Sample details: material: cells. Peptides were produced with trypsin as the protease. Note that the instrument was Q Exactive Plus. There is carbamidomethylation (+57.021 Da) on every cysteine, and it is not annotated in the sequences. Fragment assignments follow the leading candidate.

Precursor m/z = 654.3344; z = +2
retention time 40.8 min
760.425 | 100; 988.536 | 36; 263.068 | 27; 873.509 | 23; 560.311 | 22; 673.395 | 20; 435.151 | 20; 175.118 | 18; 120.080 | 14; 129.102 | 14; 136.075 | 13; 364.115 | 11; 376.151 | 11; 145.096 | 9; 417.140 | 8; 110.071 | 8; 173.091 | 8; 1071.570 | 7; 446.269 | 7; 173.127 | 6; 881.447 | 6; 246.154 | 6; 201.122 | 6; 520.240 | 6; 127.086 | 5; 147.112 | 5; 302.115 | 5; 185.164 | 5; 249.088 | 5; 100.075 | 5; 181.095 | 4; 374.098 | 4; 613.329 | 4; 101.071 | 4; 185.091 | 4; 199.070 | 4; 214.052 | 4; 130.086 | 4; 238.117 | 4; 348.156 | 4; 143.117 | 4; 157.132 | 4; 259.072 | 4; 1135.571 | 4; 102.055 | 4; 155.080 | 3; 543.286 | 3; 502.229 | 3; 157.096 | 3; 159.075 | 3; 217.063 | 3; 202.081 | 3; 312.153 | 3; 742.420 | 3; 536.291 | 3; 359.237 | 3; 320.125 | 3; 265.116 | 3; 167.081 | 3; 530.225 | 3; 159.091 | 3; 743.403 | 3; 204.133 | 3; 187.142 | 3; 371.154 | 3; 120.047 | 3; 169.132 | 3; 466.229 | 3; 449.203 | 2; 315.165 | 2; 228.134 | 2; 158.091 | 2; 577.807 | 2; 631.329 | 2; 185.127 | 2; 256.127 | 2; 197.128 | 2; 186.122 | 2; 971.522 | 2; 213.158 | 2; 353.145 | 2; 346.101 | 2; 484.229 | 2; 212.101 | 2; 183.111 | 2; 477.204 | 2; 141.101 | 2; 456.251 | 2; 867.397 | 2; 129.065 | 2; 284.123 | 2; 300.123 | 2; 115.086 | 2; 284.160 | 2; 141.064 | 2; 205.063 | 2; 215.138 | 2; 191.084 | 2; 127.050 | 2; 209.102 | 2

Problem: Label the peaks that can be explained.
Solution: {"a2": 145.096, "b2-H2O": 155.080, "int(LA-CO)": 157.132, "y1-NH3": 158.091, "b2": 173.091, "int(IS-CO)": 173.127, "y1": 175.118, "int(IS-H2O)": 183.111, "int(LA)": 185.127, "int(IS)": 201.122, "int(NS)": 202.081, "int(IN)": 228.134, "y2": 246.154, "int(TM(+15.99))": 249.088, "b3-CH4SO": 256.127, "int(M(+15.99)D)": 263.068, "b3-H2O": 302.115, "int(SIN)": 315.165, "b3": 320.125, "y3": 359.237, "int(TM(+15.99)D)": 364.115, "b4-CH4SO": 371.154, "int(M(+15.99)DI)": 376.151, "b4-H2O": 417.140, "b4": 435.151, "y4": 446.269, "b5-H2O": 530.225, "y5-NH3": 543.286, "y5": 560.311, "y6": 673.395, "y7-H2O": 742.420, "y7-NH3": 743.403, "y7": 760.425, "y8": 873.509, "y9": 988.536, "y10-CH4SO": 1071.570, "y10": 1135.571}

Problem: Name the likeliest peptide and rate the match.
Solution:
1. ATM(+15.99)DISINSLAR	very high